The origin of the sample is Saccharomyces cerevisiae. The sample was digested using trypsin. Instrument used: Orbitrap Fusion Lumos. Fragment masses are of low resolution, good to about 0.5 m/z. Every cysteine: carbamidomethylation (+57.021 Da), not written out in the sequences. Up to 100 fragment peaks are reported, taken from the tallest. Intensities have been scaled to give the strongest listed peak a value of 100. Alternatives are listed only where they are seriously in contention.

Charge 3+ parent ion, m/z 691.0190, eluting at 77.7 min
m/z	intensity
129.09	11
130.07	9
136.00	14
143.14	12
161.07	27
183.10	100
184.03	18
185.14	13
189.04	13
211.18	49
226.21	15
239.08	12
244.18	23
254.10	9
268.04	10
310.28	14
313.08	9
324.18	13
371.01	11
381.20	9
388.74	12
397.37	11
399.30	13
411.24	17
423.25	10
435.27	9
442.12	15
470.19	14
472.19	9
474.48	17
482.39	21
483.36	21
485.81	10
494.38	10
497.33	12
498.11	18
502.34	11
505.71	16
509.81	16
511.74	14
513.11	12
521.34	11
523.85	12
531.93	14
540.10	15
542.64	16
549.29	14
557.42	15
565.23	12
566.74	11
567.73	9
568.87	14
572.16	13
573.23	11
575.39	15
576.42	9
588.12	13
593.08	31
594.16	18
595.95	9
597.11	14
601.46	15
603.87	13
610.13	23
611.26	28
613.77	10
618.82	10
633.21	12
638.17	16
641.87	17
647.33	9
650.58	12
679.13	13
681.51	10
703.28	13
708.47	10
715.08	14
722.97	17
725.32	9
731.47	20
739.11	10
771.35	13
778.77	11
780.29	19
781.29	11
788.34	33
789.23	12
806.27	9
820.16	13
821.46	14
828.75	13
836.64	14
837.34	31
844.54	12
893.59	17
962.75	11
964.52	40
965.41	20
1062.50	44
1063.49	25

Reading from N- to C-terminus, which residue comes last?
Lysine, symbol K.

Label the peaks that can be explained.
244.18 y2, 411.24 y3, 837.34 y7, 965.41 y8, 1062.50 y9, 531.93 y9²⁺, 893.59 y16²⁺, 189.04 b2, 399.30 b4, 129.09 y1-H2O, 964.52 y9-H3PO4, 788.34 y15-H3PO4²⁺, 381.20 b4-H2O, 161.07 a2, 731.47 b14²⁺ or y14-H3PO4²⁺, 771.35 b8 or y14-H2O²⁺, 1063.49 y9+i

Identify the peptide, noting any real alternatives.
{"TSPIISTAHTPQQVAQS[Phospho]PK": 0.99}

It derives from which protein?
Serine/threonine-protein kinase STE20 (STE20, Q03497), residues 546 to 564.